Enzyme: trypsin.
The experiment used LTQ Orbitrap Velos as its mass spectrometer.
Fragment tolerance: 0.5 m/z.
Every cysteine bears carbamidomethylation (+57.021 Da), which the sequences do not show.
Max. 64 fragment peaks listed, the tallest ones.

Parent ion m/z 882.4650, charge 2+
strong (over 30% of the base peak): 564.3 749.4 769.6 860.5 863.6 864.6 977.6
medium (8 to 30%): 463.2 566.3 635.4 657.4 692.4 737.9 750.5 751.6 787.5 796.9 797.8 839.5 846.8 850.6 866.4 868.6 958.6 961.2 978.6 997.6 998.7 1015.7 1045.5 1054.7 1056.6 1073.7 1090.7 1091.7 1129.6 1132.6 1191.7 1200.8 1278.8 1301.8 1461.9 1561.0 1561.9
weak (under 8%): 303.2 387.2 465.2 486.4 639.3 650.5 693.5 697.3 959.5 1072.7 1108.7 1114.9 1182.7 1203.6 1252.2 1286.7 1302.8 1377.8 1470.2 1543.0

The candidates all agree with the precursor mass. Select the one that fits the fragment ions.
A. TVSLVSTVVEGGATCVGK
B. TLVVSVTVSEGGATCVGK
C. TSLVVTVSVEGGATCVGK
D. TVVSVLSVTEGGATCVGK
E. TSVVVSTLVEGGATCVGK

E: TSVVVSTLVEGGATCVGK. Count of matched b and y ions: 15 for A, 13 for B, 15 for C, 18 for D and 22 for E.

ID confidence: 0.99
Explained peaks: 303.2 y(3); 387.2 b(4); 463.2 y(4); 486.4 b(5); 564.3 y(5); 635.4 y(6); 657.4 b(7)-NH3; 692.4 y(7); 693.5 y(7) iso1; 749.4 y(8); 750.5 y(8) iso1; 769.6 b(8)-H2O; 787.5 b(8); 860.5 y(9)-H2O; 868.6 b(9)-H2O; 977.6 y(10); 978.6 y(10) iso1; 997.6 b(10)-H2O; 998.7 b(10)-H2O iso1; 1015.7 b(10); 1054.7 b(11)-H2O; 1072.7 b(11); 1073.7 y(11)-NH3; 1090.7 y(11); 1129.6 b(12); 1182.7 b(13)-H2O; 1191.7 y(12); 1200.8 b(13); 1278.8 y(13); 1301.8 b(14); 1302.8 b(14) iso1; 1377.8 y(14); 1461.9 b(15); 1543.0 b(16)-H2O; 1561.0 b(16); 1561.9 b(16) iso1